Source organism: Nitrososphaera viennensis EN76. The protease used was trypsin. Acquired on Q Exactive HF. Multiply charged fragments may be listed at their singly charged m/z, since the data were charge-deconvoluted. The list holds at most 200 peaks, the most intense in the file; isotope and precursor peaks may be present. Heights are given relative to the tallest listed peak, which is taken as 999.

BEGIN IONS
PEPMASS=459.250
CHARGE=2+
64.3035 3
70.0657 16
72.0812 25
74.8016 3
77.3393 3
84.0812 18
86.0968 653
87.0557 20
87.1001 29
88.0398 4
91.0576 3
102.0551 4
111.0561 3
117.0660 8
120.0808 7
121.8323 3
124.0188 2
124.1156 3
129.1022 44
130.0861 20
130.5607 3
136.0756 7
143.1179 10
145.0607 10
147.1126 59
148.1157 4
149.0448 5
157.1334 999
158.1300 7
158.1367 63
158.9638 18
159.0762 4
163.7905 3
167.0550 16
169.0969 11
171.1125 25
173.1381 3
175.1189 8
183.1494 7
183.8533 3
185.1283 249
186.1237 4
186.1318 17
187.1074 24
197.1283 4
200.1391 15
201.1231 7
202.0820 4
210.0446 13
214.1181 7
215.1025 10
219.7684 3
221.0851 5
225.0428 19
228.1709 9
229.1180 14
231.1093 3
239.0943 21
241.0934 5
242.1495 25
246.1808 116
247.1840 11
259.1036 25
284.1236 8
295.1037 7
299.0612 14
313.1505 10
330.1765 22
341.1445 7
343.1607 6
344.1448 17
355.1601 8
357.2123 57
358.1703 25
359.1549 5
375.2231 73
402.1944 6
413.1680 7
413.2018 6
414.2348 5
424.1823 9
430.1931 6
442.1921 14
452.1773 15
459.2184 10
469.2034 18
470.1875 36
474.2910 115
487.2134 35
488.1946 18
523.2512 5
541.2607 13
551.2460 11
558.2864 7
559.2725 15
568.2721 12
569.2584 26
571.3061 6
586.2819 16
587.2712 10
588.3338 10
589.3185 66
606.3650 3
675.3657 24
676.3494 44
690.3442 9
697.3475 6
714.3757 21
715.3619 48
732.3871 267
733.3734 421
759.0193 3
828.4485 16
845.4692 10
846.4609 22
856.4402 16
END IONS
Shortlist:
1. AIGSDVIDK [0.99]
PTMs: none
Elemental formula: C39H68N10O15
Theoretical neutral mass: 916.4866 Da
Bond coverage: 7 of 8
Protein match: ORC1-type DNA replication protein (cdc6-1, A0A060HGN6)
Organism: Nitrososphaera viennensis
Residues the ladder does not order: I7-D8
Assigned peaks:
y1 +K 147.1126
y3 +ID 375.2231
y4 +V 474.2910
y5 +D 589.3185
y6 +S 676.3494
y7 +G 733.3734
y8 +I 846.4609
b2 +AI 185.1283
b3 +G 242.1495
y1-H2O 129.1022
y1-NH3 130.0861
y3-H2O 357.2123
y5-H2O 571.3061
y7-H2O 715.3619
y8-H2O 828.4485
a2 157.1334
int GS-CO 117.0660
int IG-CO 143.1179
int GS 145.0607
int IG 171.1125
int DV-CO 187.1074
int ID-CO 201.1231
int DV 215.1025
int ID 229.1180
int GSDV 359.1549
imm V 72.0812
imm K-NH3 84.0812
imm L/I 86.0968
imm D 88.0398
imm L/I 13C 87.1001
y1 13C 148.1157
a2 13C 158.1367
b2 13C 186.1318